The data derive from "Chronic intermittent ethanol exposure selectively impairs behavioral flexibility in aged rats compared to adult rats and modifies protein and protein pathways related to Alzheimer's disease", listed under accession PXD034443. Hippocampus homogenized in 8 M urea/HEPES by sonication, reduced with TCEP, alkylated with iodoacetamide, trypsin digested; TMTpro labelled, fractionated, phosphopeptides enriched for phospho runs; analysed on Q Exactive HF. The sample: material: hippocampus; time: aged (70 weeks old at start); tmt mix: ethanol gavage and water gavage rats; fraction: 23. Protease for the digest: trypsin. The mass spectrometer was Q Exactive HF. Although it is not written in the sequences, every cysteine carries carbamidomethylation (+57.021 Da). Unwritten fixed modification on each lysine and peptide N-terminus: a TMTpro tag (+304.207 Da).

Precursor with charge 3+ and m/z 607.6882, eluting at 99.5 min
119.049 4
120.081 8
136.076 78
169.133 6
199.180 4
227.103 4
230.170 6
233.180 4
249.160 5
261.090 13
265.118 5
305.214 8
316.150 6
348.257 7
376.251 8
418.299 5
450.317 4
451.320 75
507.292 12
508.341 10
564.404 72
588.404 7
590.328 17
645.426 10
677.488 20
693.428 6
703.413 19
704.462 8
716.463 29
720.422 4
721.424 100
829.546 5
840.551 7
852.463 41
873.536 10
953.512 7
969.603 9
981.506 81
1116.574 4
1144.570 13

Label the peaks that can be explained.
y1 451.320 | y2 564.404 | y3 677.488 | y4 840.551 | b1 376.251 | b2 507.292 | b4 721.424 | b5 852.463 | b6 981.506 | b7 1144.570 | b3-H2O 590.328 | b4-H2O 703.413 | a1 348.257 | a4 693.428 | a6 953.512 | a7 1116.574 | internal ME 261.090 | imm. Y 136.076 | intact tag 305.214

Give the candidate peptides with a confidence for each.
AMTLMEYLIK (99%)

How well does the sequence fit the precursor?
Since the calculated m/z is 607.6885, the error works out to -0.5 ppm.

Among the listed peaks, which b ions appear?
b1, b2, b4, b5, b6 and b7.